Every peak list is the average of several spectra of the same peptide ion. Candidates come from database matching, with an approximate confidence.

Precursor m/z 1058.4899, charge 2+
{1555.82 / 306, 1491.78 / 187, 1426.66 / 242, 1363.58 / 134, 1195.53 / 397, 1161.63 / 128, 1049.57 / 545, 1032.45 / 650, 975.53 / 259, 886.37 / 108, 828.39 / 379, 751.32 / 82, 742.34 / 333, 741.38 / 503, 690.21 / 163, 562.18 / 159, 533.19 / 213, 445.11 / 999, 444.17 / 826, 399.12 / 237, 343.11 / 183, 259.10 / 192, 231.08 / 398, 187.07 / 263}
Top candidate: QFADVEC(+57.02)AYGM(+15.99)SPAELLAK, 0.90
Mods: carbamidomethylation on C7 and oxidation on M11; Formula: C92H142N22O31S2; Theoretical neutral mass: 2114.9653 Da; Explained intensity: 72%; Backbone bonds with an ion: 7 of 18
Assigned peaks:
{1555.82 / 306 = y14, 1491.78 / 187 = ?, 1426.66 / 242 = y13, 1363.58 / 134 = ?, 1195.53 / 397 = y11, 1161.63 / 128 = ?, 1049.57 / 545 = precursor-H2O++, 1032.45 / 650 = y10, 975.53 / 259 = y9, 886.37 / 108 = ?, 828.39 / 379 = y8, 751.32 / 82 = ?, 742.34 / 333 = ?, 741.38 / 503 = y7, 690.21 / 163 = b6, 562.18 / 159 = ?, 533.19 / 213 = a5, 445.11 / 999 = b4-NH3, 444.17 / 826 = y4 or b4-H2O, 399.12 / 237 = ?, 343.11 / 183 = ?, 259.10 / 192 = b2-NH3, 231.08 / 398 = ?, 187.07 / 263 = ?}

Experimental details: The sample is from Zea mays. The peptide ions were fragmented by HCD. Fragment masses are of low resolution, good to about 0.5 m/z.